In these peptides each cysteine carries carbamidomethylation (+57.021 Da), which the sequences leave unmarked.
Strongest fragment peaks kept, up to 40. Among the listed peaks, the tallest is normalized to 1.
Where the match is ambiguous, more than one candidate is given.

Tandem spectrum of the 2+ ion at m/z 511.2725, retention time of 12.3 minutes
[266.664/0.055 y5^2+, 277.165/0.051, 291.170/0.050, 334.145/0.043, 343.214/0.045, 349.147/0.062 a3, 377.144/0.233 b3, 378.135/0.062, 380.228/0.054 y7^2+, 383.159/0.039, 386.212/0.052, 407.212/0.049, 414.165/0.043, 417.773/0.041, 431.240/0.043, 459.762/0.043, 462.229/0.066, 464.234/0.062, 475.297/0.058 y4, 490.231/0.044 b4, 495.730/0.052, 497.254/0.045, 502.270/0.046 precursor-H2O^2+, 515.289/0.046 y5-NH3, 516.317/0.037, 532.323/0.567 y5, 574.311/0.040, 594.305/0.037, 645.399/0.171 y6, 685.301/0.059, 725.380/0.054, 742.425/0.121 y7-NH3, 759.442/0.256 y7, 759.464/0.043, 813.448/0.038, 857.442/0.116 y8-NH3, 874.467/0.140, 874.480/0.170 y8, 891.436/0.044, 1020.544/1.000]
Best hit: FDNLGATKR, probability 99%
Modified residues: none
Elemental formula: C44H72N14O14
Source protein: TonB-dependent receptor (CCNA_01859, A0A0H3C8C8)
Position in protein: 523-531
Taxon: Caulobacter vibrioides
Precursor neutral mass: 1020.530 Da
Order not shown by the fragments: A6-R9

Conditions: Sample species: Caulobacter vibrioides NA1000. The sample: strain: NA1000; medium: PYE. The protein sample was treated with trypsin for digestion. Instrument | timsTOF Pro.